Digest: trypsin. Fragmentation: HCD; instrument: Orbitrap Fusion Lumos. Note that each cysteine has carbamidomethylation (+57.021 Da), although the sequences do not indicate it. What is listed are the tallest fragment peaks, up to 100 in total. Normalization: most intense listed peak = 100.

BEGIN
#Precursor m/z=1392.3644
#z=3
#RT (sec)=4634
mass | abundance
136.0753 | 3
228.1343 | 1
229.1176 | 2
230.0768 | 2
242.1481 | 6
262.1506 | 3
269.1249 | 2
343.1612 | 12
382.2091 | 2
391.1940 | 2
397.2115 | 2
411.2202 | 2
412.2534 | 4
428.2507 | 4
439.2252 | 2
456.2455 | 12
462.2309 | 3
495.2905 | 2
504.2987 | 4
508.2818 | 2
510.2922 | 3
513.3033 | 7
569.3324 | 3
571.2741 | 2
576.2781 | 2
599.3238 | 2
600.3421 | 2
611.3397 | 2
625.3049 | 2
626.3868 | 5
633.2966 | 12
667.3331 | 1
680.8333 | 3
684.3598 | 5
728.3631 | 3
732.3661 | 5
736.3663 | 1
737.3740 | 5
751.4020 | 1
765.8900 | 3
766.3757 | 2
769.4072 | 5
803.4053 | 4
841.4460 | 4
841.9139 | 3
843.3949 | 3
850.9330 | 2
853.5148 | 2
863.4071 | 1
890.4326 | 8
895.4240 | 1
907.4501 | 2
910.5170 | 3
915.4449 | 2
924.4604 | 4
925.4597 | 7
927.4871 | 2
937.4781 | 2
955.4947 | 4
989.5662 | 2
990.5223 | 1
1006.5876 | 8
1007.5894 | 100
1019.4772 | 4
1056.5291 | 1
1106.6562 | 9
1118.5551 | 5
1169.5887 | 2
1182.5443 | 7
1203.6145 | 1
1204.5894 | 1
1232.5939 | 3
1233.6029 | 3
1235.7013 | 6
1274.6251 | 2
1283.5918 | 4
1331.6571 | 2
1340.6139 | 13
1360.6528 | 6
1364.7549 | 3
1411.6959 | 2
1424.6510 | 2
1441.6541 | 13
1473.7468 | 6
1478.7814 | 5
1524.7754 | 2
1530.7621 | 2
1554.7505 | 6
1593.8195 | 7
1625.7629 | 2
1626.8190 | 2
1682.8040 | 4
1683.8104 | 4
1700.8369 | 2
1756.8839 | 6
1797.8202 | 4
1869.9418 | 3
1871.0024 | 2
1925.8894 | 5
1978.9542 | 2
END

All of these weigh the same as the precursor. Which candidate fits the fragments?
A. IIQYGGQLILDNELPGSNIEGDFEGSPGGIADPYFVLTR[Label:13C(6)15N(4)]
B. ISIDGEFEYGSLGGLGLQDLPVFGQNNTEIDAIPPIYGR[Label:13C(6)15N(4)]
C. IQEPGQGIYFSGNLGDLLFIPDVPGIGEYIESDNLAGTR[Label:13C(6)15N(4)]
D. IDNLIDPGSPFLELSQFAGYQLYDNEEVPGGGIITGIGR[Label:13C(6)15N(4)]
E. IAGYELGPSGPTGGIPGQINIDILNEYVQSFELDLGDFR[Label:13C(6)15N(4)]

D, i.e. IDNLIDPGSPFLELSQFAGYQLYDNEEVPGGGIITGIGR[Label:13C(6)15N(4)]. Matching b and y ions: 0 for A, 1 for B, 1 for C, 24 for D and 3 for E.

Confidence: 99%
Explained peaks: y11 at 1007.5894, b3 at 343.1612, b4 at 456.2455, y12 at 1106.6562, y16 at 1593.8195, b9 at 925.4597, y5 at 513.3033, y17 at 1756.8839, y2 at 242.1481, y13 at 1235.7013, b6 at 684.3598, y6 at 626.3868, y15 at 1478.7814, y11 2+ at 504.2987, a4 at 428.2507, y4 at 412.2534, y18 at 1869.9418, y14 at 1364.7549, b5 at 569.3324, y10 at 910.5170, Y immonium at 136.0753, y11-H2O at 989.5662, PGGGI internal at 382.2091, PFLEL internal at 600.3421, PGSPFL internal at 599.3238, b4-NH3 at 439.2252, y5-H2O at 495.2905, b13 at 1411.6959, y9 at 853.5148, PGGG internal at 269.1249, DN internal at 230.0768, b14 at 1524.7754, b9-H2O at 907.4501, b11 at 1169.5887, b2 at 229.1176, NL internal at 228.1343, y19-H2O 2+ at 990.5223, b6-NH3 at 667.3331